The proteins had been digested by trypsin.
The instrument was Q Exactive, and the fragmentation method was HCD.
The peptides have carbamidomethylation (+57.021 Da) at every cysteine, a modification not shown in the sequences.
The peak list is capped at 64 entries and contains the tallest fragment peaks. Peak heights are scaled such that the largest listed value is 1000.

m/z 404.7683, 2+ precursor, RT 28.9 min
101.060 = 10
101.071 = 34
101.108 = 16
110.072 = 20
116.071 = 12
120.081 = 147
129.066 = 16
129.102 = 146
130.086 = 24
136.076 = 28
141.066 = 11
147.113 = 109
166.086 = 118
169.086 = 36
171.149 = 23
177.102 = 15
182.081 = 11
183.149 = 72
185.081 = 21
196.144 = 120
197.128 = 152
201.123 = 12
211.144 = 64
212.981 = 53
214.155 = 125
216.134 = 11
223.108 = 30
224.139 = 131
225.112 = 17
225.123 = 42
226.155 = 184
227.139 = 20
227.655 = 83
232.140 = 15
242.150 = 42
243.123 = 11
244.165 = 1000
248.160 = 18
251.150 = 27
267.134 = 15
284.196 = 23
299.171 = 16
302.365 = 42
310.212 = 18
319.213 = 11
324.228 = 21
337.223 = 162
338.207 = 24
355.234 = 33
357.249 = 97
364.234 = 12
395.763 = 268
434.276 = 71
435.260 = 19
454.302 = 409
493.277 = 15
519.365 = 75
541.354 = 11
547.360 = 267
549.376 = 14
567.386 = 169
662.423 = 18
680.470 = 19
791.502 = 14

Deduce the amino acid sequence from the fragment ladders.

The precursor at m/z 404.7683, charge 2+, has a neutral mass of 807.522 Da.

y series, reading in from the C-terminus, initial value water plus a proton (19.018):
y1 147.113: +128.095 = K
y2 244.165: +97.052 = P
y3 357.249: +113.084 = L/I
y4 454.302: +97.053 = P
y5 567.386: +113.084 = L/I
y6 680.470: +113.084 = L/I
MH+ minus the last y ion: 128.06 = Q

Reading from the N-terminal end, the b series starts at a proton (1.007):
b2 242.150: +241.143 = a gap consistent with L/I + Q
b3 355.234: +113.084 = L/I
b 662.423: +307.189 = a gap, not read here
Last b ion to whole peptide (MH+, less water): 128.10 = K

The spectrum is assigned to QLLPLPK, calculated mass 807.522 Da. The steps do not tell L from I, so the letters chosen there are not shown by the ladders.

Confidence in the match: 99%
Fragment assignments: [(101.071, "a1+"), (101.108, "immonium K"), (129.102, "y1-H2O+"), (130.086, "y1-NH3+"), (147.113, "y1+"), (183.149, "internal LP-CO"), (211.144, "internal LP"), (214.155, "a2+"), (224.139, "b2-H2O+"), (225.123, "b2-NH3+"), (226.155, "y2-H2O+"), (227.139, "y2-NH3+"), (227.655, "y4++"), (242.150, "b2+"), (244.165, "y2+"), (284.196, "y5++"), (324.228, "internal LLP"), (337.223, "b3-H2O+"), (338.207, "b3-NH3+"), (355.234, "b3+"), (357.249, "y3+"), (395.763, "precursor-H2O++"), (434.276, "b4-H2O+"), (435.260, "b4-NH3+"), (454.302, "y4+"), (547.360, "b5-H2O+"), (567.386, "y5+"), (662.423, "b6+"), (680.470, "y6+")]